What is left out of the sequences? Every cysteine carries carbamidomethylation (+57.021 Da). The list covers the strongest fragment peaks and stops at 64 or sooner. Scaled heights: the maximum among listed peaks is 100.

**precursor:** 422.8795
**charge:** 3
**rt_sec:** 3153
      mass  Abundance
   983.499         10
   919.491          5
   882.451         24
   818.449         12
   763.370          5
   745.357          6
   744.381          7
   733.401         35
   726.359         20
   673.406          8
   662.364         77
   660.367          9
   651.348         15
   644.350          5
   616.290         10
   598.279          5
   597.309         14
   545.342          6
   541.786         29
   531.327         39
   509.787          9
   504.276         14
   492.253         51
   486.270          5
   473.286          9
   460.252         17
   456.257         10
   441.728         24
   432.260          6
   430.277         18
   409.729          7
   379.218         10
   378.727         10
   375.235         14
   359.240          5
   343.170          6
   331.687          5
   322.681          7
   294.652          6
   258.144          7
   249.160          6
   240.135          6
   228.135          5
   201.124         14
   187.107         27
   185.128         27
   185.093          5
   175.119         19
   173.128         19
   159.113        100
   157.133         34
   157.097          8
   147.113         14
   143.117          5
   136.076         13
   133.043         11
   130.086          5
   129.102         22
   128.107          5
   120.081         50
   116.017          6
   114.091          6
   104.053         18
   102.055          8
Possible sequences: {"GRELCFESLR": 0.99}
PTMs: only the fixed ones | Monoisotopic mass: 1265.6187 Da | Observed mass: 1265.617 Da
Fragment matches: y1 175.12, y3 375.24, y4 504.28, y5 651.35, b3 343.17, b4 456.26, b5 616.29, y4-H2O 486.27, b5-H2O 598.28, b6-H2O 745.36, imm. E 102.06, imm. F 120.08, imm. C(cam) 133.04
Likely co-fragmented peptide: LAMTAAIR (2+, m/z 423.75): b2 185.13, y3 359.24, y4 430.28, y5 531.33, y6 662.36, y7 733.40

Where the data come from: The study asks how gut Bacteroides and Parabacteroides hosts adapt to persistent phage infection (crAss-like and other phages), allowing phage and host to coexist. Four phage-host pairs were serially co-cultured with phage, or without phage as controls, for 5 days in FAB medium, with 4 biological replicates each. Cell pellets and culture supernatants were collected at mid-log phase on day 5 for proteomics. The digesting enzyme was trypsin. Spectra from Orbitrap Exploris 480, fragmentation method HCD.